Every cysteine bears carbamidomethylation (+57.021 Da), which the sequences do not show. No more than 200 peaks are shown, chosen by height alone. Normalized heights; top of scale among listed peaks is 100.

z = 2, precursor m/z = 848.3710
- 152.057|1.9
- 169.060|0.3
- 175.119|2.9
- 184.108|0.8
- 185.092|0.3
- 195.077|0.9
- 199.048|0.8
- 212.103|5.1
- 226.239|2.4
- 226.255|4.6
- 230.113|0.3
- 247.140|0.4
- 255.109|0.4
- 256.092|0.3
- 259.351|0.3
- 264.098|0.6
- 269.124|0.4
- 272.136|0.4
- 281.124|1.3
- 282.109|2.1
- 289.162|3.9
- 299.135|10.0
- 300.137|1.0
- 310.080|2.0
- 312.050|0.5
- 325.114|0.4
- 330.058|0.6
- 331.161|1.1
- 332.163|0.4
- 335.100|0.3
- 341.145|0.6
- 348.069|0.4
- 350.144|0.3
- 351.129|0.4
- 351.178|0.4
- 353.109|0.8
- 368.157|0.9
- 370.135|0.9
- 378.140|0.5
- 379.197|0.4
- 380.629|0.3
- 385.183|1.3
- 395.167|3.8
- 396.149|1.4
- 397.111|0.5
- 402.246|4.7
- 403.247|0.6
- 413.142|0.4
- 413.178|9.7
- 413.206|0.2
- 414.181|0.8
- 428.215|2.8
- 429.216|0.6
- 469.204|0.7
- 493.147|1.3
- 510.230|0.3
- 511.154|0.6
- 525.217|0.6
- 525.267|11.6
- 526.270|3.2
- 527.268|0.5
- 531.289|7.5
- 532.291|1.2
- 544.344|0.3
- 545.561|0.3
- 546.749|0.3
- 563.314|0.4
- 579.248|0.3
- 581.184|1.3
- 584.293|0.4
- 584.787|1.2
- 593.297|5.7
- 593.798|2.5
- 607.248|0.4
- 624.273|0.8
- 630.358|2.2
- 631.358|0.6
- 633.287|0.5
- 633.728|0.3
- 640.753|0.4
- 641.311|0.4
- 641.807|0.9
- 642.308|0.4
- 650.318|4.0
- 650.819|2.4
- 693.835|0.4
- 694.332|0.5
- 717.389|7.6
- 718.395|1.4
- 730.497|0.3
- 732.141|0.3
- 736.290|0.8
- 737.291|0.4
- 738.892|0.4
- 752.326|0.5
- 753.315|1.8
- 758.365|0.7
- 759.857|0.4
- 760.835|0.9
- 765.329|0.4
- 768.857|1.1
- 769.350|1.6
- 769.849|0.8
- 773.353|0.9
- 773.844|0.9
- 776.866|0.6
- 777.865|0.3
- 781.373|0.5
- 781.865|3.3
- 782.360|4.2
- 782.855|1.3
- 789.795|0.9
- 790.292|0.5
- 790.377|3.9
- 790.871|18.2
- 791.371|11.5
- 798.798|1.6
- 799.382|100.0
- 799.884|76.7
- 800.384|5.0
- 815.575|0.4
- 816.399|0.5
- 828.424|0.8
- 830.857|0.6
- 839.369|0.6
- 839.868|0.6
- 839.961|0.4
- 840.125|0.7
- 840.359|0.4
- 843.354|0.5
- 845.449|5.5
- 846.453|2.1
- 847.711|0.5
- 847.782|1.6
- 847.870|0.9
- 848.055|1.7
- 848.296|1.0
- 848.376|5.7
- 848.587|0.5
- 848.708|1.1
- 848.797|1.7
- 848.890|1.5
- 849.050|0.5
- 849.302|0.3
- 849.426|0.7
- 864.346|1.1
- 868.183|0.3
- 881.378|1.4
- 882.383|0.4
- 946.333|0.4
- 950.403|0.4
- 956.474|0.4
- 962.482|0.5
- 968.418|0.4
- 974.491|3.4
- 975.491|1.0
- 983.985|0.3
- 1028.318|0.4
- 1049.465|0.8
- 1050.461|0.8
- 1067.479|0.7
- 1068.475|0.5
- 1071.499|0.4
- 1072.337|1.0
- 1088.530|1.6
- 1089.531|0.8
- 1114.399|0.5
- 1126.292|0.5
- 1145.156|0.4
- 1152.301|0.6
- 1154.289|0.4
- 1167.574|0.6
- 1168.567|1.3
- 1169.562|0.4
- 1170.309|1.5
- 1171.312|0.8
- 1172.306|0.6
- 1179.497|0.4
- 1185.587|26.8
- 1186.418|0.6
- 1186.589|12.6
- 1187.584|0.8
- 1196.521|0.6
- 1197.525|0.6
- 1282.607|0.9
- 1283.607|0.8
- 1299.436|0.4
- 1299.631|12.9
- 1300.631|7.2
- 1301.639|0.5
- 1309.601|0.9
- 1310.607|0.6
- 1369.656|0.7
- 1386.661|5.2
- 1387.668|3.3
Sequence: T(ph)QSNPNEQSVELNR [0.99]
Modifications: phosphorylation on T1
Chemical formula: C64H107N22O30P
Precursor error: +0.8 ppm
Explained intensity: 72%
Bond coverage: 12 of 13
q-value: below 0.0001
Stretches of unproven order: T1-Q2
Assignments: y1 = 175.119; b2-H3PO4 = 212.103; y2-NH3 = 272.136; y2 = 289.162; b3-H3PO4 = 299.135; b3-H3PO4 13C = 300.137; b2 = 310.080; internal PNE = 341.145; b3 = 397.111; y3 = 402.246; y3 13C = 403.247; b4-H3PO4 = 413.178; b4-H3PO4 13C = 414.181; internal PNEQ = 469.204; b4-H2O = 493.147; b5-H3PO4 = 510.230; b4 = 511.154; y4 = 531.289; y4 13C = 532.291; y10-H2O^2+ = 584.293; y10-NH3^2+ = 584.787; y10^2+ = 593.297; y10^2+ 13C = 593.798; b6-H3PO4 = 624.273; y5 = 630.358; y5 13C = 631.358; y11-H2O^2+ = 641.311; y11-NH3^2+ = 641.807; y11-NH3^2+ 13C = 642.308; y11^2+ = 650.318; y11^2+ 13C = 650.819; y12^2+ = 693.835; y12^2+ 13C = 694.332; y6 = 717.389; y6 13C = 718.395; b7-H3PO4 = 753.315; parent-H3PO4^2+ = 799.382; parent-H3PO4^2+ 13C = 799.884; parent-H3PO4^2+ 13C2 = 800.384; y7-NH3 = 828.424; parent-H2O^2+ = 839.369; parent-H2O^2+ 13C = 839.868; y7 = 845.449; y7 13C = 846.453; parent^2+ = 848.376; b8-H3PO4 = 881.378; b8-H3PO4 13C = 882.383; y8-H2O = 956.474; y8 = 974.491; y8 13C = 975.491; b10-H3PO4 = 1067.479; b10-H3PO4 13C = 1068.475; y9-NH3 = 1071.499; y9 = 1088.530; y9 13C = 1089.531; y10-H2O = 1167.574; y10-NH3 = 1168.567; y10-NH3 13C = 1169.562; y10 = 1185.587; y10 13C = 1186.589; y10 13C2 = 1187.584; b11-H3PO4 = 1196.521; b11-H3PO4 13C = 1197.525; y11-NH3 = 1282.607; y11-NH3 13C = 1283.607; y11 = 1299.631; y11 13C = 1300.631; y11 13C2 = 1301.639; b12-H3PO4 = 1309.601; b12-H3PO4 13C = 1310.607; y12 = 1386.661; y12 13C = 1387.668

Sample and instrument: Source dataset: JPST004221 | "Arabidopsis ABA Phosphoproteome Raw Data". The specimen is from Arabidopsis thaliana. The sample: strain: Col-0; genotype: wild type; material: shoot; treatment: abscisic acid (ABA); dose: 50 µM; time: 90 min; extract: phosphopeptide enrichment (HAMMOC). Cleaved with trypsin. MS2 spectra: HCD, acquired on Q Exactive.